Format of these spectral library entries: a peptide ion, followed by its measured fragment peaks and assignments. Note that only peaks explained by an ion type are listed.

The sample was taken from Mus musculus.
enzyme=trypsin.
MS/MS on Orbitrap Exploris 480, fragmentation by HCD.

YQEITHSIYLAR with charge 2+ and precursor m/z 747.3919
110.071 54.67 (immonium H)
136.076 100.00 (immonium Y)
175.119 47.85 (y1)
292.128 64.33 (b2)
657.350 20.15 (y11-17^2)
722.420 49.23 (y6)
859.481 60.77 (y7)
960.528 90.34 (y8)
1073.611 34.27 (y9)
1202.652 58.47 (y10)
How sure: very high, 99%